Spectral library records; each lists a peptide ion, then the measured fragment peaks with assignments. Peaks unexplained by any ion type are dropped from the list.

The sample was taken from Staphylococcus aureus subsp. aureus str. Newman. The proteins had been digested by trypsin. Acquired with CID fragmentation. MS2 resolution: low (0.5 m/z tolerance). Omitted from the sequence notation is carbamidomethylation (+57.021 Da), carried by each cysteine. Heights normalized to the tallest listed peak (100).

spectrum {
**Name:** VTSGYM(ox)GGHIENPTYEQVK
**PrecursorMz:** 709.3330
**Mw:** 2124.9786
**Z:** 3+
Ion m/z, Int. [%], annotation
432.91, 4, y7(2+)
489.93, 3, y8(2+)
574.99, 2, b11(2+)
636.91, 34, y17-18(3+)
642.84, 20, y17(3+)
676.56, 11, y18(3+)
736.65, 4, y13(2+)
810.13, 7, y14(2+)
864.51, 6, y7
865.65, 2, y7 M+1
891.32, 3, y15(2+)
920.19, 17, y16(2+)
963.73, 100, y17(2+)
978.56, 4, y8
979.63, 1, y8 M+1
1014.34, 13, y18(2+)
1019.41, 8, b10
}
Certainty: 99%

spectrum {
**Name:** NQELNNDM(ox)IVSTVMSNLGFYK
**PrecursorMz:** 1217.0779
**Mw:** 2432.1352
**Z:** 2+
Ion m/z, Int. [%], annotation
514.26, 17, y4
741.36, 14, y6
828.54, 32, y7 or b7
941.58, 10, y8-18
958.63, 8, b8-17
959.59, 72, y8
960.72, 22, y8 M+1
1031.92, 10, y18(2+)
1058.85, 35, y9
1059.66, 9, y9 M+1
1070.70, 8, b9-18
1071.77, 21, b9-17
1072.58, 8, b9-17 M+1
1088.68, 8, b9
1159.82, 44, y10
1160.81, 17, y10 M+1
1170.72, 32, b10-17
1171.77, 13, b10-17 M+1
1187.70, 25, b10
1188.73, 13, b10 M+1
1228.80, 8, y11-18
1246.78, 100, y11
1247.79, 51, y11 M+1
1345.78, 60, y12
1346.78, 35, y12 M+1
1358.89, 8, b12-17
1375.77, 10, b12
1457.87, 9, b13-17
1458.99, 25, y13
1460.10, 9, y13 M+1
1587.96, 10, b14-18 or y14-18
1606.03, 26, y14 or b14
1721.07, 14, y15
1835.15, 19, y16
1836.18, 11, y16 M+1
1920.11, 13, b17
1949.22, 25, y17
1950.16, 22, y17 M+1
}
Certainty: 99%